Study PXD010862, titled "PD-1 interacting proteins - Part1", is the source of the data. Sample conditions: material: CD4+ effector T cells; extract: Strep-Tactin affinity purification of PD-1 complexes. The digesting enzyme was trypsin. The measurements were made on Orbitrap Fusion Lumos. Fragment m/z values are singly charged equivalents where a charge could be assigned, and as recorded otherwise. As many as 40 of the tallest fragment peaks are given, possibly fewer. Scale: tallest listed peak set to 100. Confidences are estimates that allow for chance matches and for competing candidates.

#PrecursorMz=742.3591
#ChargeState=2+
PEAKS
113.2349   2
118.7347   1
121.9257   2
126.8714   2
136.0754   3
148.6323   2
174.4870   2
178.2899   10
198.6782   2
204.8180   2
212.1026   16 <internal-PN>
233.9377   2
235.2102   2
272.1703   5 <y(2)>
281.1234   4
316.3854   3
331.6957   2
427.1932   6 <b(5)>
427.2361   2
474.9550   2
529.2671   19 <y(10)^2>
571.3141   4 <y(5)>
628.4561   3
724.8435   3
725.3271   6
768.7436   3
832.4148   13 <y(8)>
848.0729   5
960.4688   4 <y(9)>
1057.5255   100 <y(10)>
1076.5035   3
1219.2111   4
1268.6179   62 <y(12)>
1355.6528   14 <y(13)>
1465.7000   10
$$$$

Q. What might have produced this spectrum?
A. AGSPNPQSSSGELPR
Posterior probability: 99%
Other contenders: none close

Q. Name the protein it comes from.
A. Rho GTPase-activating protein 45 (Arhgap45, Q3TBD2), residues 21 to 35.

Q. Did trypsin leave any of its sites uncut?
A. There are none.